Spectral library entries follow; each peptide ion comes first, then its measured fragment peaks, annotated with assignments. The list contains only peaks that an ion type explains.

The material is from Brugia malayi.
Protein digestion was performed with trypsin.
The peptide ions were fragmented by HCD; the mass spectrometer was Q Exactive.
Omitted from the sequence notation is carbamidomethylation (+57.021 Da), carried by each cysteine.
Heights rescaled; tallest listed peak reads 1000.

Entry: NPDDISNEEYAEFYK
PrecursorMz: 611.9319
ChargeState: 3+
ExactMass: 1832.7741
peaks:
  102.055: 449  # E immonium
  120.080: 240  # F immonium
  129.102: 137  # y1-H2O
  130.086: 115  # y1-NH3
  136.075: 1000  # Y immonium
  147.112: 244  # y1
  173.091: 52  # int AE-CO
  184.071: 15  # int SN-H2O
  195.076: 79  # b2-NH3
  201.086: 167  # int AE
  201.122: 18  # int IS
  202.082: 35  # int SN
  207.112: 133  # int YA-CO
  212.102: 66  # b2
  213.086: 57  # int PD
  226.081: 42  # int NE-H2O
  229.117: 13  # int DI
  235.107: 152  # int YA
  241.081: 52  # int EE-H2O
  244.092: 61  # int NE
  259.091: 36  # int EE
  265.117: 35  # int EY-CO
  283.143: 55  # int FY-CO
  292.164: 36  # y2-H2O
  293.112: 18  # int EY
  310.102: 50  # b3-NH3
  310.174: 245  # y2
  311.137: 14  # int FY
  328.112: 263  # int PDD
  346.138: 18  # int EYA-H2O
  348.153: 67  # int AEF
  364.148: 105  # int EYA
  373.134: 30  # int NEE
  410.695: 69  # y6++
  424.145: 32  # b4-H2O
  425.128: 110  # b4-NH3
  441.195: 49  # int PDDI
  442.155: 214  # b4
  457.243: 180  # y3
  527.245: 66  # a5
  538.213: 63  # b5-NH3
  555.238: 167  # b5
  568.274: 53  # y4-H2O
  586.285: 139  # y4
  624.260: 69  # b6-H2O
  642.269: 75  # b6
  657.321: 287  # y5
  738.297: 53  # b7-H2O
  756.311: 39  # b7
  820.384: 399  # y6
  868.328: 39  # b8-NH3
  885.353: 79  # b8
  949.427: 125  # y7
  997.370: 45  # b9-NH3
  1014.395: 54  # b9
  1078.468: 15  # y8
Confidence: high

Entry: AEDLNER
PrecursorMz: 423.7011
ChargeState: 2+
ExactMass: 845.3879
peaks:
  102.055: 597  # E immonium
  112.087: 103  # R-NH3 immonium
  158.092: 178  # y1-NH3
  173.092: 748  # a2
  175.119: 559  # y1
  201.087: 328  # b2
  287.135: 37  # y2-NH3
  304.161: 133  # y2
  316.114: 135  # b3
  401.178: 125  # y3-NH3
  418.204: 284  # y3
  531.288: 447  # y4
  646.315: 1000  # y5
  757.346: 54  # y6-H2O
  775.355: 105  # y6
Confidence: high

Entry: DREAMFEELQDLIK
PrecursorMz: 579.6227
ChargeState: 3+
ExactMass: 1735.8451
peaks:
  101.071: 44  # Q immonium
  102.055: 183  # E immonium
  104.053: 61  # M immonium
  120.081: 1000  # F immonium
  129.102: 160  # y1-H2O
  130.086: 132  # y1-NH3
  147.112: 208  # y1
  187.143: 35  # y3++
  201.122: 91  # int DL-CO
  229.117: 60  # int DL
  231.097: 41  # int EE-CO
  242.149: 72  # int LQ
  244.092: 90  # int QD
  249.123: 26  # int FE-CO
  255.108: 92  # b2-NH3
  259.091: 25  # int EE
  260.196: 80  # y2
  277.117: 64  # int FE
  357.175: 129  # int LQD
  373.281: 38  # y3
  384.151: 34  # b3-NH3
  401.176: 60  # b3
  444.217: 55  # a4
  455.187: 47  # b4-NH3
  470.259: 36  # int LQDL
  472.215: 109  # b4
  488.306: 34  # y4
  575.258: 117  # a5
  599.339: 33  # y5-NH3
  603.254: 322  # b5
  616.365: 106  # y5
  722.323: 84  # a6
  729.448: 139  # y6
  750.322: 140  # b6
  851.370: 28  # a7
  858.489: 127  # y7
  879.367: 120  # b7
  969.519: 30  # y8-H2O
  987.529: 33  # y8
  1008.403: 75  # b8
Confidence: high

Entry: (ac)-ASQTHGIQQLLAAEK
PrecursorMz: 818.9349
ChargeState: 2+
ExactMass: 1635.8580
peaks:
  101.071: 317  # Q immonium
  102.055: 122  # E immonium
  110.071: 1000  # H immonium
  114.055: 199  # b1
  115.086: 78  # int AA-CO
  129.102: 610  # y1-H2O
  130.086: 519  # y1-NH3
  143.081: 91  # int AA
  143.117: 130  # int GI-CO
  147.112: 474  # y1
  167.092: 104  # int HG-CO
  171.112: 126  # int GI
  173.092: 96  # a2
  183.076: 126  # b2-H2O
  185.128: 101  # int LA
  195.087: 265  # int HG
  198.087: 110  # int SQ-H2O
  201.086: 167  # b2
  211.118: 99  # int TH-CO
  216.097: 319  # int SQ
  227.175: 57  # int LL
  239.113: 236  # int TH
  242.149: 87  # int IQ
  256.165: 61  # int LAA
  257.123: 144  # int QQ
  258.144: 448  # y2-H2O
  276.154: 234  # y2
  296.134: 144  # int THG
  299.134: 111  # int SQT-H2O
  299.171: 62  # int GIQ
  308.171: 99  # int HGI
  311.134: 181  # b3-H2O
  317.144: 76  # int SQT
  329.144: 99  # b3
  347.191: 357  # y3
  370.207: 62  # int IQQ
  412.182: 102  # b4-H2O
  418.228: 411  # y4
  430.192: 255  # b4
  433.211: 88  # b8++
  436.228: 80  # int HGIQ
  497.239: 198  # b9++
  531.312: 184  # y5
  539.256: 98  # a5
  549.240: 144  # b5-H2O
  553.782: 136  # b10++
  567.250: 248  # b5
  604.341: 143  # y11++
  606.258: 69  # b6-H2O
  610.323: 72  # b11++
  624.270: 439  # b6
  644.395: 77  # y6
  645.841: 68  # b12++
  654.865: 74  # y12++
  709.360: 158  # a7
  737.355: 426  # b7
  762.409: 105  # y14++
  772.455: 61  # y7
  809.928: 183  # precursor-H2O++
  810.426: 239  # precursor-NH3++
  865.413: 281  # b8
  900.511: 102  # y8
  993.471: 363  # b9
  1070.619: 279  # y10
  1106.555: 220  # b10
  1207.677: 171  # y11
  1219.640: 168  # b11
  1290.679: 122  # b12
  1308.725: 60  # y12
  1361.712: 71  # b13
  1490.760: 69  # b14
Confidence: high

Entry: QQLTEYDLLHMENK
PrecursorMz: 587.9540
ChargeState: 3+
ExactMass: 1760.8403
peaks:
  101.071: 181  # a1
  102.055: 128  # E immonium
  104.053: 39  # M immonium
  110.071: 817  # H immonium
  129.102: 455  # y1-H2O
  130.086: 204  # y1-NH3
  136.075: 633  # Y immonium
  147.112: 169  # y1
  187.143: 414  # int LT-CO
  197.128: 237  # int LT-H2O
  203.102: 234  # int TE-CO
  213.086: 26  # int TE-H2O
  215.138: 81  # int LT
  223.155: 42  # int LH-CO
  231.096: 191  # int TE
  239.113: 327  # b2-H2O
  240.097: 474  # b2-NH3
  241.111: 35  # int HM-CO
  244.128: 69  # y2-NH3
  251.149: 171  # int LH
  257.123: 107  # b2
  261.154: 311  # y2
  269.105: 191  # int HM
  279.096: 82  # int YD
  329.650: 141  # y5++
  352.197: 144  # b3-H2O
  353.180: 118  # b3-NH3
  364.232: 68  # int LLH
  372.186: 93  # y3-H2O
  380.136: 119  # int HME-H2O
  382.189: 43  # int LHM
  386.193: 26  # y6++
  390.128: 43  # int EYD-H2O
  390.196: 86  # y3
  398.148: 99  # int HME
  408.136: 29  # int EYD
  442.735: 81  # y7++
  453.243: 32  # b4-H2O
  454.227: 91  # b4-NH3
  479.257: 28  # int DLLH
  500.248: 32  # y8++
  521.237: 246  # y4
  581.778: 292  # y9++
  581.948: 1000  # precursor-H2O+++
  637.291: 86  # y10-H2O++
  641.268: 28  # y5-NH3
  646.301: 167  # y10++
  658.294: 358  # y5
  696.823: 454  # y11++
  742.341: 87  # b12-H2O++
  744.362: 30  # y12-H2O++
  753.366: 286  # y12++
  771.377: 178  # y6
  799.862: 69  # b13-NH3++
  860.377: 212  # b7-H2O
  884.465: 38  # y7
  973.454: 96  # b8-H2O
  999.481: 83  # y8
  1086.545: 41  # b9-H2O
  1162.542: 34  # y9
Confidence: high